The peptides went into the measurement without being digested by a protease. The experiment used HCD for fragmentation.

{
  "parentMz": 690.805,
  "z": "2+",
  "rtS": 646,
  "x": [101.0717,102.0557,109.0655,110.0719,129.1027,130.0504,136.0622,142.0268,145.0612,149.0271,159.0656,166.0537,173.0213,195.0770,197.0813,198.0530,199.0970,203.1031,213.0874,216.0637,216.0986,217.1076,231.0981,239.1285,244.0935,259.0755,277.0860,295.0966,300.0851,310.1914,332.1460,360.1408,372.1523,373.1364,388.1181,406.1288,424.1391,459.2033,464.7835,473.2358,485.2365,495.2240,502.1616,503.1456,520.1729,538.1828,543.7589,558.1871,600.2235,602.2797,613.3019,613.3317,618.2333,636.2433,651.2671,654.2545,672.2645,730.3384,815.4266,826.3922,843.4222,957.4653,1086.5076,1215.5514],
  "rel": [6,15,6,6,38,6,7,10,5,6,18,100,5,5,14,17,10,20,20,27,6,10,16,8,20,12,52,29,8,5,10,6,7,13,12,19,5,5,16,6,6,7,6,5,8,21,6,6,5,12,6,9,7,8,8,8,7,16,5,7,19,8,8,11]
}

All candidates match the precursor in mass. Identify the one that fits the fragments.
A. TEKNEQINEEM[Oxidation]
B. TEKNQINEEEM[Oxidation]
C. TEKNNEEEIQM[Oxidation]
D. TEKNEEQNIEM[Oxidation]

Answer: A (TEKNEQINEEM[Oxidation]). Matching b and y ions: 14 for A, 9 for B, 4 for C and 8 for D.

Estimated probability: 0.99
Peak identities: 166.0537 (y1), 295.0966 (y2), 424.1391 (y3), 538.1828 (y4), 651.2671 (y5), 231.0981 (b2), 473.2358 (b4), 602.2797 (b5), 730.3384 (b6), 843.4222 (b7), 957.4653 (b8), 1086.5076 (b9), 543.7589 (b9^2), 1215.5514 (b10), 277.0860 (y2-H2O), 360.1408 (y3-CH4SO), 406.1288 (y3-H2O), 520.1729 (y4-H2O), 213.0874 (b2-H2O), 826.3922 (b7-NH3), 203.1031 (a2), 815.4266 (a7), 216.0986 (internal-NE-CO), 244.0935 (internal-NE), 372.1523 (internal-NEQ), 373.1364 (internal-NEE), 485.2365 (internal-NEQI), 101.0717 (imm Q), 102.0557 (imm E)